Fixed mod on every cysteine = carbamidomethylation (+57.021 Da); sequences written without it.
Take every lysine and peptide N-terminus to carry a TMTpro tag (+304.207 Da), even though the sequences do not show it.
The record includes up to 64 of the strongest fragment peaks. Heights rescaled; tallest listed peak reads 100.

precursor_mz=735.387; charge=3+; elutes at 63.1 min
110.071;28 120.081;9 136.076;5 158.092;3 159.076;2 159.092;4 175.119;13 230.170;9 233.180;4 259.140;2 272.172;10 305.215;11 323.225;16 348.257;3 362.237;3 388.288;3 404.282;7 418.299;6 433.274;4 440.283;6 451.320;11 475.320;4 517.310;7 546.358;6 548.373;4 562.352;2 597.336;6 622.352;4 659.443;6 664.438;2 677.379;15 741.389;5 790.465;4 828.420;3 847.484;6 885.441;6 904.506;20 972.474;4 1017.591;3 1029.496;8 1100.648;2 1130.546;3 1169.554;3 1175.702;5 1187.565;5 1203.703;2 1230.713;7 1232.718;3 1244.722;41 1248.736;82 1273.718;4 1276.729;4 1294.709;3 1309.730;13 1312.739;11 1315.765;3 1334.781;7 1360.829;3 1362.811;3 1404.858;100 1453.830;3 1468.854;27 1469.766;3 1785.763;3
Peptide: VASDLGGLGTGSGSGSPVEPR [confident, 99%]
Modifications: only the fixed ones
Calculated monoisotopic mass: 2203.1405 Da
Matched intensity: 23%
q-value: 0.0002
Protein match: Multiple epidermal growth factor-like domains protein 8 (Megf8, Q9QYP0)
Taxon: Rattus norvegicus
Observed mass: 2203.139 Da
Order not fixed by the main ion series: G15-S16, P17-E19
Peaks accounted for:
158.09	y1-NH3+
175.12	y1+
272.17	y2+
305.22	cleaved tag
404.28	b1+
475.32	b2+
562.35	b3+
597.34	y5+
677.38	b4+
741.39	y7+
790.47	b5+
828.42	y8+
847.48	b6+
885.44	y9+
904.51	b7+
972.47	y10+
1017.59	b8+
1029.50	y11+
1130.55	y12+
1169.55	y13-H2O+
1187.57	y13+

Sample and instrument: The sample derives from Rattus norvegicus. Sample conditions: material: hippocampus; time: young adult (8 weeks old at start); tmt mix: ethanol gavage and water gavage rats; fraction: 22. Digest: trypsin. These spectra were measured on Q Exactive HF.